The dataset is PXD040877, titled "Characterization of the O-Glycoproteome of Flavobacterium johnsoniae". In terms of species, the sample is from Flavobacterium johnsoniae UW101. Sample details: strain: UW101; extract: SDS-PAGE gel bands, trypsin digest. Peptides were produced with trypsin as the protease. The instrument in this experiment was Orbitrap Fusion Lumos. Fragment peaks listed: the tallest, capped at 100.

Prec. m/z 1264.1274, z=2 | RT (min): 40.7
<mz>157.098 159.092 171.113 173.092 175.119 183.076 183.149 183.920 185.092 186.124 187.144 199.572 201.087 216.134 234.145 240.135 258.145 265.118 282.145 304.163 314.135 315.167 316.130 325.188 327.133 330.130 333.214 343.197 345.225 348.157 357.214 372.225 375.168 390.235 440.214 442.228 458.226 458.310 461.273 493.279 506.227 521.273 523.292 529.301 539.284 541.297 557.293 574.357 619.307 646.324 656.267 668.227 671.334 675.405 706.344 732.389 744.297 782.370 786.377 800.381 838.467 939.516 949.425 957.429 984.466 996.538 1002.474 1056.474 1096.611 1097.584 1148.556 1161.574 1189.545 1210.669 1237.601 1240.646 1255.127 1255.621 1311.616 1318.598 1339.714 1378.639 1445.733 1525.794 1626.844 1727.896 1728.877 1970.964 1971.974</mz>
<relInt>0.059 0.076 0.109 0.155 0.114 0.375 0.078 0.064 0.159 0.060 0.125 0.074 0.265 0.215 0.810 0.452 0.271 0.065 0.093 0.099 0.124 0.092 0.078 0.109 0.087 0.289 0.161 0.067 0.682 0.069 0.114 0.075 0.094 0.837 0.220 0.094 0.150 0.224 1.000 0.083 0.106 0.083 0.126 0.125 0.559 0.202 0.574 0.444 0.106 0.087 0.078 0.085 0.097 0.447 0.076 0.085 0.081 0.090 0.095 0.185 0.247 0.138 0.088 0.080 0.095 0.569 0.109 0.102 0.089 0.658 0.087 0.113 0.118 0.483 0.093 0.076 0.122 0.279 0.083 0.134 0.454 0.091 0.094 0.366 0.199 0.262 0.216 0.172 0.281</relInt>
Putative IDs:
  (ac)-SAEKVNETTWELTGTYTIAGVSK (prob. 0.90)
Modifications: acetylation on the N-terminus | Calculated monoisotopic mass: 2526.2490 Da | Intensity explained: 71% | Backbone bonds with an ion: 20 of 22 | Protein: Lipid/polyisoprenoid-binding YceI-like domain-containing protein (Fjoh_1780, A5FJ04) | Measured neutral mass: 2526.240 Da
Labelled peaks:
mz,ion
234.145,y2+
333.214,y3+
390.235,y4+
461.273,y5+
574.357,y6+
675.405,y7+
838.467,y8+
939.516,y9+
996.538,y10+
1097.584,y11+
1210.669,y12+
1339.714,y13+
1525.794,y14+
1626.844,y15+
1727.896,y16+
1970.964,y18+
201.087,b2+
330.130,b3+
458.226,b4+
557.293,b5+
671.334,b6+
800.381,b7+
1002.474,b9+
216.134,y2-H2O+
372.225,y4-H2O+
183.076,b2-H2O+
440.214,b4-H2O+
539.284,b5-H2O+
782.370,b7-H2O+
984.466,b9-H2O+
173.092,a2+
529.301,a5+
1255.127,prec-H2O++
1255.621,prec-NH3++
157.098,int GV
240.135,int EK-H2O
258.145,int EK
265.118,int TY
315.167,int AGVS
316.130,int WE
343.197,int TIAG
357.214,int EKV
159.092,Imm-W
1971.974,y18+ M+1